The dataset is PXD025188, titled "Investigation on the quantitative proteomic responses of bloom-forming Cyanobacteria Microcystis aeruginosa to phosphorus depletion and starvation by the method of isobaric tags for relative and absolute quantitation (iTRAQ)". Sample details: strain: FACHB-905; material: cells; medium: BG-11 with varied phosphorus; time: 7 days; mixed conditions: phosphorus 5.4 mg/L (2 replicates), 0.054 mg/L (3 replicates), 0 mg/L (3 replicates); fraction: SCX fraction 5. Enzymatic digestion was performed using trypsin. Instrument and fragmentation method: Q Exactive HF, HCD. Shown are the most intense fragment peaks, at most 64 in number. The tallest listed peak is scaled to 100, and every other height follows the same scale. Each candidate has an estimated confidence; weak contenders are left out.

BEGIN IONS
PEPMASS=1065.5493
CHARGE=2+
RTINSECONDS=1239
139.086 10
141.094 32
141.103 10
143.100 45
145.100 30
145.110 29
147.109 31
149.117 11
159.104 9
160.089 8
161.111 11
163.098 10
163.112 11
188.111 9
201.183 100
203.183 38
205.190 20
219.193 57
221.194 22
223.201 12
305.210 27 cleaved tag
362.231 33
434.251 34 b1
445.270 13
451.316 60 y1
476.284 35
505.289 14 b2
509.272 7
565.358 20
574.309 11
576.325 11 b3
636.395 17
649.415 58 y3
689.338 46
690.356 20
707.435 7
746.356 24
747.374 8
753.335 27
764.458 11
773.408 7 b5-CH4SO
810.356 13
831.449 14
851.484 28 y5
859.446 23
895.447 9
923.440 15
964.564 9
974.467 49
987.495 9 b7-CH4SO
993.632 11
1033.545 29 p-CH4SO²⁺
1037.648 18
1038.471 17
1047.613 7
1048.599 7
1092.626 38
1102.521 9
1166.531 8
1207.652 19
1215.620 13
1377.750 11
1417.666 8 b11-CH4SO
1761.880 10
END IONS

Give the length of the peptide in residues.
Length: 14 residues.

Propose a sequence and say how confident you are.
(+304.21)-EAANM(+15.99)VDLDSDPTK(+304.21) 85%; or something else 15%

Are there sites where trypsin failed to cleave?
There are none.

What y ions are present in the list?
y1, y3 and y5.

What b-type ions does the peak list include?
b1, b2 and b3.